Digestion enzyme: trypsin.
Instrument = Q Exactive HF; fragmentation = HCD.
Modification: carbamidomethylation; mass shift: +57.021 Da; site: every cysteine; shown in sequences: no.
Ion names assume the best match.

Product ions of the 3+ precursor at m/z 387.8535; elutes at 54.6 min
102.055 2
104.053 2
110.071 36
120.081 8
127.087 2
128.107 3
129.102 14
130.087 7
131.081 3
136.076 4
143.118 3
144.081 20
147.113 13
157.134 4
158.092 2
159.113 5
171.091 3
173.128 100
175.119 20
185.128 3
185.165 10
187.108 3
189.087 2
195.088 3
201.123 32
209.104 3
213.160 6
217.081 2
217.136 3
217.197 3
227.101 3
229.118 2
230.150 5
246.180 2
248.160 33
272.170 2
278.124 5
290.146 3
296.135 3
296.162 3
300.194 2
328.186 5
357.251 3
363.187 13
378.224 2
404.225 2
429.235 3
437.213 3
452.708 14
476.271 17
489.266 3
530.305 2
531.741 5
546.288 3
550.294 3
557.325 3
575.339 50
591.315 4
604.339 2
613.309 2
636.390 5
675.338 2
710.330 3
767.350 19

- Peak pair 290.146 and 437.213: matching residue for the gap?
  The gap is 147.067, which matches phenylalanine (F), residue mass 147.068.

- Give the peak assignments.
  175.119 y1 +R, 290.146 y2 +D, 437.213 y3 +F, 550.294 y4 +L, 710.330 y5 +C, 767.350 y6 +G, 452.708 y7^2 +H, 531.741 y9^2 +SA, 187.108 b2 +VS, 158.092 y1-NH3, 159.113 a2, 230.150 a3, 278.124 int(SAH-H2O), 296.135 int(SAH), 110.071 H immonium, 120.081 F immonium

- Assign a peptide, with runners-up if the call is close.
  VSAHGCLFDR
Confidence: very strong, 99%

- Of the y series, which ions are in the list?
  y1, y2, y3, y4, y5, y6, y7 and y9.

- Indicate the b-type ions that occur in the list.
  b2.